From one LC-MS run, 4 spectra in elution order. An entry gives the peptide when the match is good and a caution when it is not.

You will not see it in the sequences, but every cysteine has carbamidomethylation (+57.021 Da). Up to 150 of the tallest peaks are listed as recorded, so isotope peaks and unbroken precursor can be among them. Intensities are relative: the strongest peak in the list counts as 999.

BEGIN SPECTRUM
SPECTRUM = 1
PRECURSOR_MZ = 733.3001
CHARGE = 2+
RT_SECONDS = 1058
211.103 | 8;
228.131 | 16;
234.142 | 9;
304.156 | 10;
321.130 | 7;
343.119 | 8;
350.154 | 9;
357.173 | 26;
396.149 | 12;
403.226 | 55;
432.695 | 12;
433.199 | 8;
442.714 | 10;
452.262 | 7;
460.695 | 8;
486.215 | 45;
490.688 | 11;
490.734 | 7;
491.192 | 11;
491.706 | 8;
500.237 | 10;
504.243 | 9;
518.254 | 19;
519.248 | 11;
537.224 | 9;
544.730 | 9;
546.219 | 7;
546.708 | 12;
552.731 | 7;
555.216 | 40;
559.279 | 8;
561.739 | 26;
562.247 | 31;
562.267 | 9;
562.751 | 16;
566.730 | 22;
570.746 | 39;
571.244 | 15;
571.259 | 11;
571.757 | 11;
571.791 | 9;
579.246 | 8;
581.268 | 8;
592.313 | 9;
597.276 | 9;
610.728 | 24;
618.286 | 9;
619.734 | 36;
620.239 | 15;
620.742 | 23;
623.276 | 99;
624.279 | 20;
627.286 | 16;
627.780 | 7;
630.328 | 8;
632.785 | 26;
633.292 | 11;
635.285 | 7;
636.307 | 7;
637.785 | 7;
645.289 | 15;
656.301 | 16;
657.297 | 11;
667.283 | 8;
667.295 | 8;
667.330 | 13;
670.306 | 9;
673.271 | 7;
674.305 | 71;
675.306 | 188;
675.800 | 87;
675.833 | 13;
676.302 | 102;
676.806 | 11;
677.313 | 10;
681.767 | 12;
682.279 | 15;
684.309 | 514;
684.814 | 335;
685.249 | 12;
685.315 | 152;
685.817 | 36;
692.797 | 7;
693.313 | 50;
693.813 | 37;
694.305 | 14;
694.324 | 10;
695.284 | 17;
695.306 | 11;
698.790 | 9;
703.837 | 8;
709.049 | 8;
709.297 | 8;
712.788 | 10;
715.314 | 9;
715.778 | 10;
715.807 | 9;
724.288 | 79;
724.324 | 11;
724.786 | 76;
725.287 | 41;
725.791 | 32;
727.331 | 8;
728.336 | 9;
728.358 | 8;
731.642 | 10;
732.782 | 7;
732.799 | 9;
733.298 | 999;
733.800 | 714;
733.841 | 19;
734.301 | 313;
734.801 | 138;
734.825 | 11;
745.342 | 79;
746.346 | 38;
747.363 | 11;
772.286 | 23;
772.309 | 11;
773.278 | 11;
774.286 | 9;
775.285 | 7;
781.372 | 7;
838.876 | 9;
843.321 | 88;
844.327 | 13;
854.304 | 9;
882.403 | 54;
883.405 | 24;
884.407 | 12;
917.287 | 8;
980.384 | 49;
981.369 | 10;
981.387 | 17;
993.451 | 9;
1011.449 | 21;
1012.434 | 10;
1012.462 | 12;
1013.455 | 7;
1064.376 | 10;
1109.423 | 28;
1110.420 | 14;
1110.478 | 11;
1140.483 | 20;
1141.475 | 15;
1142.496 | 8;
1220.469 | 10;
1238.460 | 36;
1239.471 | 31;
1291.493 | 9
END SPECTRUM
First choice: NIEEHASS[Phospho]DVER (prob. 0.90); else NIEEHAS[Phospho]SDVER (prob. 0.10)
Positional isomers that this scan does not fully resolve.
Monoisotopic mass: 1464.5882 Da
Identified fragments, assuming the first:
  211.103 b(2)-NH3
  228.131 b(2)
  304.156 y(2)
  357.173 b(3)
  396.149 internal EEH
  403.226 y(3)
  486.215 b(4)
  490.688 y(8)²⁺
  491.192 y(8)²⁺ iso1
  500.237 y(4)-H2O
  518.254 y(4)
  546.708 y(9)-NH3²⁺
  555.216 y(9)²⁺
  570.746 y(10)-H3PO4²⁺
  571.244 y(10)-H3PO4²⁺ iso1
  610.728 y(10)-H2O²⁺
  619.734 y(10)²⁺
  620.239 y(10)²⁺ iso1
  620.742 y(10)²⁺ iso2
  623.276 b(5)
  624.279 b(5) iso1
  627.286 y(11)-H3PO4²⁺
  667.283 y(11)-H2O²⁺
  674.305 y(6)-H3PO4
  684.309 precursor-H3PO4²⁺
  684.814 precursor-H3PO4²⁺ iso1
  685.249 y(5)
  685.315 precursor-H3PO4²⁺ iso2
  685.817 precursor-H3PO4²⁺ iso3
  694.305 b(6)
  695.306 b(6) iso1
  724.288 precursor-H2O²⁺
  724.786 precursor-H2O²⁺ iso1
  725.287 precursor-H2O²⁺ iso2
  725.791 precursor-H2O²⁺ iso3
  733.298 precursor²⁺
  733.800 precursor²⁺ iso1
  734.301 precursor²⁺ iso2
  734.801 precursor²⁺ iso3
  745.342 y(7)-H3PO4
  746.346 y(7)-H3PO4 iso1
  772.286 y(6)
  843.321 y(7)
  844.327 y(7) iso1
  882.403 y(8)-H3PO4
  883.405 y(8)-H3PO4 iso1
  884.407 y(8)-H3PO4 iso2
  980.384 y(8)
  981.387 y(8) iso1
  1011.449 y(9)-H3PO4
  1012.462 y(9)-H3PO4 iso1
  1109.423 y(9)
  1110.420 y(9) iso1
  1140.483 y(10)-H3PO4
  1220.469 y(10)-H2O
  1238.460 y(10)
  1239.471 y(10) iso1
  1291.493 b(11)

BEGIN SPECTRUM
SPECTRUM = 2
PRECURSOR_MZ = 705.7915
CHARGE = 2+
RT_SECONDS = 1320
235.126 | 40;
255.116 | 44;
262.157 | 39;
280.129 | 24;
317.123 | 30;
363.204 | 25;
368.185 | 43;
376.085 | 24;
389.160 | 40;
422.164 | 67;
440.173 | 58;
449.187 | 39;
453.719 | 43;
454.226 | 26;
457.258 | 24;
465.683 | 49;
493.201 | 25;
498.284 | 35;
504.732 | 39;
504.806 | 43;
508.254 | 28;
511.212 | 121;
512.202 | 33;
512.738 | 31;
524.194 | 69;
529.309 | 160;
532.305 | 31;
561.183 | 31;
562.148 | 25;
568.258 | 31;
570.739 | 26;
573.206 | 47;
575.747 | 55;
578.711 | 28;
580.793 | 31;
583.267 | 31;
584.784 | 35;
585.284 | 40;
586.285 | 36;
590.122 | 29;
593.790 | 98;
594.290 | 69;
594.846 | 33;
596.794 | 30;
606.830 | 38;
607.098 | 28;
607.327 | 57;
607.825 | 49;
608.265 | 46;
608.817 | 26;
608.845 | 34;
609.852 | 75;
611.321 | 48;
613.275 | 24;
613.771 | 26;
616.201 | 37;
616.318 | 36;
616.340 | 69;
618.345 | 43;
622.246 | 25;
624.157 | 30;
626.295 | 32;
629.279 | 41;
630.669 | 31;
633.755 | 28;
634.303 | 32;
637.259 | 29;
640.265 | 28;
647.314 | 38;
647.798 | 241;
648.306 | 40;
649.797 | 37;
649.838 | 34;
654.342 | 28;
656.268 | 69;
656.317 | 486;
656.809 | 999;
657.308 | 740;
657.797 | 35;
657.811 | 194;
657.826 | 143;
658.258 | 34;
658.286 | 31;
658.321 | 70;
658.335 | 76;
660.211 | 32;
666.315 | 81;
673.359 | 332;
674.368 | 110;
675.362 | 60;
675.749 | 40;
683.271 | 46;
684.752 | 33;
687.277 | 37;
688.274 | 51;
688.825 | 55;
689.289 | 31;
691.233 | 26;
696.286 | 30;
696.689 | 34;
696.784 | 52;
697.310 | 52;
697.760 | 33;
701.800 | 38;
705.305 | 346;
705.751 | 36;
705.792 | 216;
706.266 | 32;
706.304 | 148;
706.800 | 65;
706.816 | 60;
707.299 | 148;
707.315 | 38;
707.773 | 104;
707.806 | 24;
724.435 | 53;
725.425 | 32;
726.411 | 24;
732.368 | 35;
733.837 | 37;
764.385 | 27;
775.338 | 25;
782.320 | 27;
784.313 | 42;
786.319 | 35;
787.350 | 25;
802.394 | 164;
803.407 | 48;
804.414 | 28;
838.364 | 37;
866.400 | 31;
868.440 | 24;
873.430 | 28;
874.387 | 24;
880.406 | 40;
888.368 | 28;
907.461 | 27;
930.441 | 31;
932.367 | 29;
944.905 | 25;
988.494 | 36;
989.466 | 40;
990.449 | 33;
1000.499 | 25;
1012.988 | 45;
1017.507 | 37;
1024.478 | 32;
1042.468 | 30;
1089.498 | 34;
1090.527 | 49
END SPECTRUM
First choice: GS[Phospho]PTDAEGSPGLSR (prob. 0.80); else GSPT[Phospho]DAEGSPGLSR (prob. 0.15)
Positional isomers that this scan does not fully resolve.
Identified fragments, assuming the first:
  440.173 b(5)-H3PO4
  511.212 b(6)-H3PO4
  529.309 y(5)
  584.784 y(12)-H2O²⁺
  585.284 y(12)-NH3²⁺
  593.790 y(12)²⁺
  594.290 y(12)²⁺ iso1
  616.340 y(6)
  640.265 b(7)-H3PO4
  656.809 precursor-H3PO4²⁺
  657.308 precursor-H3PO4²⁺ iso1
  657.811 precursor-H3PO4²⁺ iso2
  673.359 y(7)
  674.368 y(7) iso1
  696.784 precursor-H2O²⁺
  705.792 precursor²⁺
  784.313 b(9)-H3PO4
  802.394 y(8)
  873.430 y(9)
  1089.498 y(11)

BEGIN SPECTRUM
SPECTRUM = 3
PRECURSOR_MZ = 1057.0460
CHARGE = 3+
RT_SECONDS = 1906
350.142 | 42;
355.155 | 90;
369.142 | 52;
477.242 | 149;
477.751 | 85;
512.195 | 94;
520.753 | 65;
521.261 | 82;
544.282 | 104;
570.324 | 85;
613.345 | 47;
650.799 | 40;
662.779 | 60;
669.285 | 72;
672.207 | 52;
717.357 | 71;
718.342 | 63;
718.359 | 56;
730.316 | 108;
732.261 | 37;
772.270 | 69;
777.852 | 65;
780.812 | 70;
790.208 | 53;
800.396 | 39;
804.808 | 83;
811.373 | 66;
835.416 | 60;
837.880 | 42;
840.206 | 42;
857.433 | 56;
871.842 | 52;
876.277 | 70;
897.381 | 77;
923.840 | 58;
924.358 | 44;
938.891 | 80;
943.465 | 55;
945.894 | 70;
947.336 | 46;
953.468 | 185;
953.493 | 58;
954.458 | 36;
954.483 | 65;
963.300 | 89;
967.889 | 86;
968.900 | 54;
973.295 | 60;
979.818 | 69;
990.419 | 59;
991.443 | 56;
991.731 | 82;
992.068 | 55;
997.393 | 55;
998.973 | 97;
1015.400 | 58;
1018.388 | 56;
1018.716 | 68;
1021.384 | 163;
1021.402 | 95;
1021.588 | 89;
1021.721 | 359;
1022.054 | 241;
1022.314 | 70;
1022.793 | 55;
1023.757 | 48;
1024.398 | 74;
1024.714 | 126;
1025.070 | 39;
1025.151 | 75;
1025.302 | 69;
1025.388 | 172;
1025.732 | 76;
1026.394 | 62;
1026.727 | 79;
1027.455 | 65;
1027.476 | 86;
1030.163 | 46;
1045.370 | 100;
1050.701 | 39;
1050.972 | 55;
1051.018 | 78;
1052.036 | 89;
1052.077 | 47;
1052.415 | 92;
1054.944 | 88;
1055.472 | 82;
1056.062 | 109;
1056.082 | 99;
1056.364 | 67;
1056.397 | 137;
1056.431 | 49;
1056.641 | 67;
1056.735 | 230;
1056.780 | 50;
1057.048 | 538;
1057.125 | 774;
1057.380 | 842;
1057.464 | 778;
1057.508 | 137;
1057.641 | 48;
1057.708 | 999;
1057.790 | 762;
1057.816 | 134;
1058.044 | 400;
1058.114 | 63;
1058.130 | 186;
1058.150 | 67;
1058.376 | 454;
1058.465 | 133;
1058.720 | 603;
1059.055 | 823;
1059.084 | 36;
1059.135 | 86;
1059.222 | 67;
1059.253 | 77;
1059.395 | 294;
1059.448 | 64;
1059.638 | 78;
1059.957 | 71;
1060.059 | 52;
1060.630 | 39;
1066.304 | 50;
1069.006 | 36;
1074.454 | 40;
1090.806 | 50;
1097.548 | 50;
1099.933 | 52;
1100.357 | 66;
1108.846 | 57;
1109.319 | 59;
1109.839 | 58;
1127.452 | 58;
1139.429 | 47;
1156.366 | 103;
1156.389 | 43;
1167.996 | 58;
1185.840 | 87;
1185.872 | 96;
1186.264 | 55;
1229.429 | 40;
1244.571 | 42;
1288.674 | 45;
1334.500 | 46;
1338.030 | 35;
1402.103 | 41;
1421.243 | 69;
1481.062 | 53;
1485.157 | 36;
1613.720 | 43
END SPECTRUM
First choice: HCDS[Phospho]INSDFGSESGGCGDSS[Phospho]PGPSASQGPR (prob. 0.10); else HCDSINS[Phospho]DFGSESGGCGDSS[Phospho]PGPSASQGPR (prob. 0.10); else HCDS[Phospho]INSDFGSES[Phospho]GGCGDSSPGPSASQGPR (prob. 0.05); else HCDS[Phospho]INSDFGS[Phospho]ESGGCGDSSPGPSASQGPR (prob. 0.05)
Positional isomers that this scan does not fully resolve.
Identified fragments, assuming the first:
  477.242 y(10)²⁺
  544.282 y(5)
  790.208 b(6)-NH3
  876.277 b(7)-H2O
  953.468 y(10)
  973.295 b(18)-NH3²⁺
  1024.398 precursor-H3PO4³⁺
  1057.048 precursor³⁺
  1057.380 precursor³⁺ iso1
  1108.846 b(20)²⁺
  1156.366 b(9)
  1185.872 b(22)²⁺

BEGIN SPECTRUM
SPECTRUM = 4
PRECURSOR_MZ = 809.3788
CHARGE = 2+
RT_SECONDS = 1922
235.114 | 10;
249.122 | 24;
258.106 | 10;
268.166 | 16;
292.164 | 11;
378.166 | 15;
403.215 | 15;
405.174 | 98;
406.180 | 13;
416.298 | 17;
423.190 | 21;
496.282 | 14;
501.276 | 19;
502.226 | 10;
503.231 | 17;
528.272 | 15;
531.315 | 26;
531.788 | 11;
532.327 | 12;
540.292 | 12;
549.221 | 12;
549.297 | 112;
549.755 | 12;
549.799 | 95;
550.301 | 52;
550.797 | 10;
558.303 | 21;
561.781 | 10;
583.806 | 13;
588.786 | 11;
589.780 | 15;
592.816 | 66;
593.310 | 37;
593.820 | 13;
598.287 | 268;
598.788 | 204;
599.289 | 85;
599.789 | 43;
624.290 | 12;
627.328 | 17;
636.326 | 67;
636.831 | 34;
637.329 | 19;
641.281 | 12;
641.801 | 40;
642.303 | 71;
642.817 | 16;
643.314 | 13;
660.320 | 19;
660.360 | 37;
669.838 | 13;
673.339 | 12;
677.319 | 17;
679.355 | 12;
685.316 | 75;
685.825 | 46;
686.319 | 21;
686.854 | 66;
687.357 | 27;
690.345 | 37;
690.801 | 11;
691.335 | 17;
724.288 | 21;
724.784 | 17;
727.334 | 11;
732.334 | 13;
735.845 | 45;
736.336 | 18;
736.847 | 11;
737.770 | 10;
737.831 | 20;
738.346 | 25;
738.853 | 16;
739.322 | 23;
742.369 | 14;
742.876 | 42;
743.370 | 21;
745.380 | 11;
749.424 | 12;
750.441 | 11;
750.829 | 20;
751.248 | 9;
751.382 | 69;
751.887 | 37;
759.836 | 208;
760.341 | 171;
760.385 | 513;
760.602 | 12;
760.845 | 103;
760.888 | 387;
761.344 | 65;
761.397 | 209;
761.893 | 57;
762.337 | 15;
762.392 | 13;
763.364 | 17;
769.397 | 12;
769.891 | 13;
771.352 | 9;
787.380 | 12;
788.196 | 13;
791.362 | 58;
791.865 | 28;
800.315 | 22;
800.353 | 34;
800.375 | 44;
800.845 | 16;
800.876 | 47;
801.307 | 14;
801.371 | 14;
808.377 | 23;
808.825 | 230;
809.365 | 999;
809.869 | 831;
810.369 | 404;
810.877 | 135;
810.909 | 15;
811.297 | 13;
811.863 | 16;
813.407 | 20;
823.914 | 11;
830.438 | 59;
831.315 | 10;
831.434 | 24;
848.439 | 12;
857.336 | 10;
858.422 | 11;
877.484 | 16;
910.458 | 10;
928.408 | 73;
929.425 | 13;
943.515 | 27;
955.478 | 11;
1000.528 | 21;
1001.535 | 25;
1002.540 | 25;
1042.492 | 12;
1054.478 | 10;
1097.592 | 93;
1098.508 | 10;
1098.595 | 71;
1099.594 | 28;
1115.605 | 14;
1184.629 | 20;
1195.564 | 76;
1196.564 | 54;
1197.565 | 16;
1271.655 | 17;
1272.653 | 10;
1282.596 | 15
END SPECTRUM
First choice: FTSSPGLS[Phospho]TEDLKR (prob. 0.70); else FTSSPGLST[Phospho]EDLKR (prob. 0.30)
Positional isomers that this scan does not fully resolve.
Identified fragments, assuming the first:
  249.122 b(2)
  268.166 internal PGL
  405.174 b(4)-H2O
  406.180 b(4)-H2O iso1
  416.298 y(3)
  423.190 b(4)
  502.226 b(5)-H2O
  531.315 y(4)
  549.297 y(10)-H3PO4²⁺
  549.755 y(9)²⁺
  549.799 y(10)-H3PO4²⁺ iso1
  550.301 y(10)-H3PO4²⁺ iso2
  589.780 y(10)-NH3²⁺
  592.816 y(11)-H3PO4²⁺
  598.287 y(10)²⁺
  598.788 y(10)²⁺ iso1
  599.289 y(10)²⁺ iso2
  599.789 y(10)²⁺ iso3
  636.326 y(12)-H3PO4²⁺
  636.831 y(12)-H3PO4²⁺ iso1
  637.329 y(12)-H3PO4²⁺ iso2
  641.801 y(11)²⁺
  660.360 y(5)
  673.339 b(13)-H3PO4²⁺
  685.316 y(12)²⁺
  686.854 y(13)-H3PO4²⁺
  687.357 y(13)-H3PO4²⁺ iso1
  690.345 b(7)
  727.334 y(13)-NH3²⁺
  735.845 y(13)²⁺
  760.385 precursor-H3PO4²⁺
  760.888 precursor-H3PO4²⁺ iso1
  761.397 precursor-H3PO4²⁺ iso2
  761.893 precursor-H3PO4²⁺ iso3
  800.375 precursor-H2O²⁺
  800.876 precursor-NH3²⁺
  801.371 precursor-NH3²⁺ iso1
  830.438 y(7)-H3PO4
  831.434 y(7)-H3PO4 iso1
  857.336 b(8)
  928.408 y(7)
  943.515 y(8)-H3PO4
  1000.528 y(9)-H3PO4
  1001.535 y(9)-H3PO4 iso1
  1002.540 y(9)-H3PO4 iso2
  1097.592 y(10)-H3PO4
  1098.508 y(9)
  1098.595 y(10)-H3PO4 iso1
  1099.594 y(10)-H3PO4 iso2
  1184.629 y(11)-H3PO4
  1195.564 y(10)
  1196.564 y(10) iso1
  1197.565 y(10) iso2
  1271.655 y(12)-H3PO4
  1272.653 y(12)-H3PO4 iso1
  1282.596 y(11)

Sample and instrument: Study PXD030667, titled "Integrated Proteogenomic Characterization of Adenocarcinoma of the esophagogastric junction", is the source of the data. The biological source of the sample is Homo sapiens. Proteins were proteolysed with trypsin. Instrument | autoflex.